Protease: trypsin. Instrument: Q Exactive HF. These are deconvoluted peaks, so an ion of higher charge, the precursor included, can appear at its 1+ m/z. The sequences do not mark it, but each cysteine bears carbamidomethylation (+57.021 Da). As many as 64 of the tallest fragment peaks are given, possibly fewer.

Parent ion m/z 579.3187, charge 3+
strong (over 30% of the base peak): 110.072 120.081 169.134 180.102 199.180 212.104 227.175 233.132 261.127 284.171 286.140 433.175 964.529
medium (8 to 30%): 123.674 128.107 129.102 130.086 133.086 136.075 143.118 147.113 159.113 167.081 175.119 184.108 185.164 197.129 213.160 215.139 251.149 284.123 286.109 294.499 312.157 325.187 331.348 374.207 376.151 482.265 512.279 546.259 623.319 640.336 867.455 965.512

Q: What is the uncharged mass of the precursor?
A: It comes to 1734.934 Da, via (m/z − 1.00728) × 3.

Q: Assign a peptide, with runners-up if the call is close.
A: ILM(+15.99)LDGLPNLQDLHK
Match confidence: 0.99

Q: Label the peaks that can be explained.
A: [(147.113, "y1"), (284.171, "y2"), (512.279, "y4"), (640.336, "y5"), (867.455, "y7"), (964.529, "y8"), (227.175, "b2"), (374.207, "b3"), (129.102, "y1-H2O"), (130.086, "y1-NH3"), (623.319, "y5-NH3"), (312.157, "y5-NH3²⁺"), (965.512, "b9-H2O"), (199.180, "a2"), (184.108, "int(PN-CO)"), (212.104, "int(PN)"), (233.132, "int(LM(+15.99)-CO)"), (251.149, "int(LH)"), (261.127, "int(LM(+15.99))"), (286.140, "int(LDG)"), (325.187, "int(LPN)"), (376.151, "int(M(+15.99)LD)"), (433.175, "int(M(+15.99)LDG)"), (110.072, "immonium H")]

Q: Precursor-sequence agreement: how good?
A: Taking 579.3186 as the calculated m/z, the error equals +0.2 ppm.

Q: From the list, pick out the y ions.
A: y1, y2, y4, y5, y7 and y8.

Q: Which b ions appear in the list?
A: b2 and b3.

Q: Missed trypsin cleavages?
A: Zero missed sites.